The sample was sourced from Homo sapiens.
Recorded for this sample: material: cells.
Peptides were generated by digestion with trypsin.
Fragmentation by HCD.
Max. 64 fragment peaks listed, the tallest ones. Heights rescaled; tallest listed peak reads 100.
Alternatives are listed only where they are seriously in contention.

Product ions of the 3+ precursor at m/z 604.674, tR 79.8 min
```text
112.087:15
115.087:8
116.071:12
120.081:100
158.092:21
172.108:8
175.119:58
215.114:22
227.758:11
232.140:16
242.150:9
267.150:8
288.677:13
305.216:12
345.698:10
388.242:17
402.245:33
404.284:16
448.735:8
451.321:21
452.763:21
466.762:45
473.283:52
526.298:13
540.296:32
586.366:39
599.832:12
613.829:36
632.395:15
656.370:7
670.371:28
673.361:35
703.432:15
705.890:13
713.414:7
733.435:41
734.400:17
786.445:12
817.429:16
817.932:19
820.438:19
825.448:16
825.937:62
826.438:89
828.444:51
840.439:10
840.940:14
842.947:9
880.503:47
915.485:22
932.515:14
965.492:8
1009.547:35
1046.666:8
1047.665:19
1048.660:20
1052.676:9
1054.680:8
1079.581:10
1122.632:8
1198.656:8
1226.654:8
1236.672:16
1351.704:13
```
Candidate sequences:
* [+304.2071]-RDNLEFFLAGIGR, high, 99%
Modified residues: a TMTpro tag on the N-terminus | Elemental formula: C76[13C]7H131N21[15N]2O22 | Calculated mass: 1811.0015 Da | Intensity explained: 59% | Bond coverage: 12 of 12 | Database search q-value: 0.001 | Organism: Homo sapiens | Termini: one end was not made by the enzyme | Stretches of unproven order: none
Fragment ions:
```text
112.087:15 <imm(R-NH3)>
115.087:8 <?>
116.071:12 <?>
120.081:100 <imm(F)>
158.092:21 <y1-NH3+>
172.108:8 <?>
175.119:58 <y1+>
215.114:22 <y2-NH3+>
227.758:11 <?>
232.140:16 <y2+>
242.150:9 <internal-LAG>
267.150:8 <?>
288.677:13 <b2++>
305.216:12 <intact tag>
345.698:10 <b3++>
388.242:17 <?>
402.245:33 <y4+>
404.284:16 <?>
448.735:8 <?>
451.321:21 <?>
452.763:21 <?>
466.762:45 <b5++>
473.283:52 <y5+>
526.298:13 <?>
540.296:32 <b6++>
586.366:39 <y6+>
599.832:12 <?>
613.829:36 <b7++>
632.395:15 <?>
656.370:7 <?>
670.371:28 <b8++>
673.361:35 <b3-NH3+>
703.432:15 <?>
705.890:13 <b9++>
713.414:7 <?>
733.435:41 <y7+>
734.400:17 <b10++>
786.445:12 <b4-NH3+>
817.429:16 <?>
817.932:19 <?>
820.438:19 <?>
825.448:16 <?>
825.937:62 <?>
826.438:89 <?>
828.444:51 <?>
840.439:10 <?>
840.940:14 <?>
842.947:9 <?>
880.503:47 <y8+>
915.485:22 <b5-NH3+>
932.515:14 <b5+>
965.492:8 <?>
1009.547:35 <y9+>
1046.666:8 <?>
1047.665:19 <?>
1048.660:20 <?>
1052.676:9 <?>
1054.680:8 <?>
1079.581:10 <b6+>
1122.632:8 <y10+>
1198.656:8 <a7+>
1226.654:8 <b7+>
1236.672:16 <y11+>
1351.704:13 <y12+>
```